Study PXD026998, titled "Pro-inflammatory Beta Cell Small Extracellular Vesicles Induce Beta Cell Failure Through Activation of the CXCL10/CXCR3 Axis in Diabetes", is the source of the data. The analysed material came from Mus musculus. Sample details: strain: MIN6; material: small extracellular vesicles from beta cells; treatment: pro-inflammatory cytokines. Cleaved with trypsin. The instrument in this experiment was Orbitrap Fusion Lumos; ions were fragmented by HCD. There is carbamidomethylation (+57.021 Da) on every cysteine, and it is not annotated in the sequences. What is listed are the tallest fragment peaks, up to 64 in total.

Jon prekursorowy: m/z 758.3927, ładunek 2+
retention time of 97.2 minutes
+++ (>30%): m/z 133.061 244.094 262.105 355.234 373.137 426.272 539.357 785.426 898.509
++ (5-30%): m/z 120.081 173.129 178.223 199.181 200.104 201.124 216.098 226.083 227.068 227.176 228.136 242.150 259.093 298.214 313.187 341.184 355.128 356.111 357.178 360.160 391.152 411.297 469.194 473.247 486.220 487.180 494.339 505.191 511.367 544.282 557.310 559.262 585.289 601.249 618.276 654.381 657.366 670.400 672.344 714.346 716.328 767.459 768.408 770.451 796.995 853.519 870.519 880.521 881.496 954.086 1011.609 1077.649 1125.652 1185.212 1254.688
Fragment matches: 133.061 is y1 +N, 262.105 is y2 +E, 391.152 is y3 +E, 505.191 is y4 +N, 618.276 is y5 +L, 227.176 is b2 +LL, 355.234 is b3 +Q, 426.272 is b4 +A, 539.357 is b5 +L, 670.400 is b6 +M, 785.426 is b7 +D, 898.509 is b8 +I, 1125.652 is b10 +LN, 1254.688 is b11 +E, 244.094 is y2-18, 373.137 is y3-18, 487.180 is y4-18, 601.249 is y5-17, 768.408 is b7-17, 881.496 is b8-17, 199.181 is a2, 870.519 is a8, 200.104 is internal QA, 228.136 is internal LN, 242.150 is internal LQ, 259.093 is internal EE, 313.187 is internal LQA, 357.178 is internal LNE, 360.160 is internal LMD, 473.247 is internal LMDI, 486.220 is internal LNEE
Top hit: LLQALMDILNEEN
Certainty: high
Modifications: none | Mass error: +3.8 ppm | Explained intensity: 68% | Backbone bonds with an ion: 11 of 12 | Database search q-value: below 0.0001 | Protein's organism: Mus musculus